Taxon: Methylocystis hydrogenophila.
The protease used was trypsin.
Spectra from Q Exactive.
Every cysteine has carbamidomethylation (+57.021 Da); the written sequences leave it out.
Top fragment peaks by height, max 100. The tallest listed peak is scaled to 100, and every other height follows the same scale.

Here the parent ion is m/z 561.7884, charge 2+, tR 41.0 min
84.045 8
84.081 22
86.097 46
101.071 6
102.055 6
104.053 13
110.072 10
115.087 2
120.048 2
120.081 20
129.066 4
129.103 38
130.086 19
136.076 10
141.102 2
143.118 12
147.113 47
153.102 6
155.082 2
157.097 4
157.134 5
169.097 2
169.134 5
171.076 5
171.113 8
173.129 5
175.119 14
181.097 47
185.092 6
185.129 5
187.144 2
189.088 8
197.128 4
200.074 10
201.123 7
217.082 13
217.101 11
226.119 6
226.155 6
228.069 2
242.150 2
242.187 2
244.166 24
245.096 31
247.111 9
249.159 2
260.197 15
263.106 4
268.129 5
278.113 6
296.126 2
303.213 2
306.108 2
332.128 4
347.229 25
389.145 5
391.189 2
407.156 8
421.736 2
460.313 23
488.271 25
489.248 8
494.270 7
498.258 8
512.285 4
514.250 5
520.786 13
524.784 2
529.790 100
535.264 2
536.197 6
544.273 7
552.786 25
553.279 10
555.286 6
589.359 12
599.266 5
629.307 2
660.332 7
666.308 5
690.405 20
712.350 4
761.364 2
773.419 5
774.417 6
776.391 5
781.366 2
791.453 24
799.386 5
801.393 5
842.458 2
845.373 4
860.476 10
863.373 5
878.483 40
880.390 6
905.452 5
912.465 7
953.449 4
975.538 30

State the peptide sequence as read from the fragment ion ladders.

Precursor: m/z 561.7884; charge: 2+; neutral mass: 1121.562 Da.

y ladder from the C-terminus, baseline water + proton = 19.018:
y1 147.113: +128.095 = K
y2 260.197: +113.084 = L/I
y3 347.229: +87.032 = S
y4 460.313: +113.084 = L/I
y5 589.359: +129.046 = E
y6 690.405: +101.046 = T
y7 791.453: +101.048 = T
y8 878.483: +87.030 = S
y9 975.538: +97.055 = P
Between the last y ion and the whole peptide (MH+): 147.03 = M(+15.99)

Series: b; read from: N-terminus; start: a proton (1.007):
b2 245.096: +244.089 = a gap (could be D + E, or M(+15.99) + P, in either order)
b3 332.128: +87.032 = S

Spectrum assigned to M[Oxidation]PSTTELSLK (calc. 1121.564 Da). Telling L from I takes more than these masses.

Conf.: 99%
Fragment annotation: 84.045 is immonium E-H2O, 84.081 is immonium K-NH3, 86.097 is immonium L/I, 102.055 is immonium E, 104.053 is immonium M, 120.048 is a1, 129.103 is y1-H2O, 130.086 is y1-NH3, 147.113 is y1, 157.097 is internal-PS-CO, 171.076 is internal-ST-H2O, 173.129 is internal-LS-CO, 181.097 is b2-CH4SO, 185.092 is internal-PS, 189.088 is internal-ST, 201.123 is internal-LS, 217.101 is a2, 242.187 is y2-H2O, 245.096 is b2, 260.197 is y2, 268.129 is b3-CH4SO, 332.128 is b3, 347.229 is y3, 460.313 is y4, 488.271 is y9²⁺, 529.790 is precursor-CH4SO²⁺, 552.786 is precursor-H2O²⁺, 553.279 is precursor-NH3²⁺, 589.359 is y5, 599.266 is b6-CH4SO, 690.405 is y6, 712.350 is b7-CH4SO, 774.417 is y7-NH3, 791.453 is y7, 799.386 is b8-CH4SO, 845.373 is b8-H2O, 860.476 is y8-H2O, 878.483 is y8, 912.465 is b9-CH4SO, 975.538 is y9